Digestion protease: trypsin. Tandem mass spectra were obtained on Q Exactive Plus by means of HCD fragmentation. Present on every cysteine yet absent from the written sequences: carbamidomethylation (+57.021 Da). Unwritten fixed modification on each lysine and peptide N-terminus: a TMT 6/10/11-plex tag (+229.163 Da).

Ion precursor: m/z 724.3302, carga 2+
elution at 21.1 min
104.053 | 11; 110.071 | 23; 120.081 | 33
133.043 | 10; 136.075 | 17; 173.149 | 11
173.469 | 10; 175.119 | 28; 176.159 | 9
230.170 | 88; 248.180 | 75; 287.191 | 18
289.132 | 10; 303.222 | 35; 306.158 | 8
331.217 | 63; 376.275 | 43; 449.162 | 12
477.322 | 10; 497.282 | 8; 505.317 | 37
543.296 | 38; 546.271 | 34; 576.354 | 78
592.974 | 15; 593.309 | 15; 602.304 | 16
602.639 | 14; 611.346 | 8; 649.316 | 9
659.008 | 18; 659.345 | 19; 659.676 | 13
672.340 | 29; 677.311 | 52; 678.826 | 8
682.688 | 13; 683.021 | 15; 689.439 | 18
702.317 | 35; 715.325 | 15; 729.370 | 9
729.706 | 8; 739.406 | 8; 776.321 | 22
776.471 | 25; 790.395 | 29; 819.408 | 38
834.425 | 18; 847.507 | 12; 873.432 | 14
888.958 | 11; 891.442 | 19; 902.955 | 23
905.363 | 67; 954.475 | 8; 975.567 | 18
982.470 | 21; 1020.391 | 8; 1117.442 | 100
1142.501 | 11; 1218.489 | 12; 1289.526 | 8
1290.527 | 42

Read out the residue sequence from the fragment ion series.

The precursor has m/z 724.3302 and charge 2+, which gives a neutral mass of 1446.646 Da.

y series, read from the C-terminus, beginning at water plus a proton (19.018):
y1 175.119: +156.101 = R
y2 306.158: +131.039 = M
y 776.321: +470.163 = a stretch that the mass alone does not identify
y 905.363: +129.042 = E
y 1020.391: +115.028 = D
y 1117.442: +97.051 = P
Spacing between the final y ion and MH+: 330.21 = T with the terminal +229.16

From a start of one proton (1.007), the b ions read from the N-terminal end:
b1 331.217: +330.210 = T with the terminal +229.16
b3 543.296: +212.079 = a gap that fits D + P (order open)
b4 672.340: +129.044 = E
b5 819.408: +147.068 = F
b6 982.470: +163.062 = Y
b7 1142.501: +160.031 = C(+57.02)
Mass difference, last b ion to MH+ minus H2O: 287.14 = a gap that fits M + R, or T + W (order open)

Sequence matched: TPDEFYCMR (theoretical mass 1446.647 Da).

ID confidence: 99%
Annotation: 1117.442: y8, 230.170: cleaved tag, 905.363: y6, 331.217: b1, 819.408: b5, 543.296: b3, 303.222: a1, 120.081: Imm-F, 672.340: b4, 175.119: y1, 776.321: y5, 982.470: b6, 136.075: Imm-Y, 715.325: p-H2O++, 449.162: y3-NH3, 104.053: Imm-M, 1142.501: b7, 133.043: Imm-C(cam), 289.132: y2-NH3, 306.158: y2, 1020.391: y7, 954.475: a6